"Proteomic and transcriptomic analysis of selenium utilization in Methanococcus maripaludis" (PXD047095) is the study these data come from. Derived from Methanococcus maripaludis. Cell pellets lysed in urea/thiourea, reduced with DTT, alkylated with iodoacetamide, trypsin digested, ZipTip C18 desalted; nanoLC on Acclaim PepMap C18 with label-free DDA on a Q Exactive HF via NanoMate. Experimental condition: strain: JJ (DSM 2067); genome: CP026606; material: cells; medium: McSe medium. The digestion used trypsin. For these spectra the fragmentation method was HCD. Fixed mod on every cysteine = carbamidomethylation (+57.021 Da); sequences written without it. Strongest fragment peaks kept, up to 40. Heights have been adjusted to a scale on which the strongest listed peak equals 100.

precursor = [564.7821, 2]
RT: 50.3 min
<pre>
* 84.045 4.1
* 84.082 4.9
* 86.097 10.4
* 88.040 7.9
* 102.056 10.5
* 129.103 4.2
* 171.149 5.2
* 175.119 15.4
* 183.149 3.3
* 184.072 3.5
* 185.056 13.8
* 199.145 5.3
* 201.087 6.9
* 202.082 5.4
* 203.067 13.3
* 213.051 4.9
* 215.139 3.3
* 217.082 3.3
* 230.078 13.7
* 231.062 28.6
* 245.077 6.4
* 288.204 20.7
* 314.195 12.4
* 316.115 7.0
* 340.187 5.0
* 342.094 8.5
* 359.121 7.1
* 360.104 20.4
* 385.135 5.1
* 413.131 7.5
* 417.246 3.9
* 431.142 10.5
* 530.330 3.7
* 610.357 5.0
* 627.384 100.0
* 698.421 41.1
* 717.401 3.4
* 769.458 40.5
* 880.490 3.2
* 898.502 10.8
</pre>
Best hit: N(deam)DEAAPLELR 0.98
Elemental formula: C47H77N13O19 | Precursor error: +3.3 ppm | Matched intensity: 84% | Cleavages seen: 8 of 9 | Precursor neutral mass: 1127.550 Da | Order taken from the database: N1-D2
What each peak is:
y5: 627.384
y6: 698.421
y7: 769.458
b2: 231.062
y2: 288.204
b3: 360.104
y1: 175.119
a2: 203.067
y5++: 314.195
y8: 898.502
imm E: 102.056
b4: 431.142
imm L/I: 86.097
b3-H2O: 342.094
a1: 88.040
b4-H2O: 413.131
int(DEA): 316.115
int(EA): 201.087
int(DE): 245.077
y5-NH3: 610.357
int(PLE): 340.187
b2-H2O: 213.051
imm E-H2O: 84.045
y3: 417.246
y4: 530.330
int(DE-CO): 217.082
y8-H2O: 880.490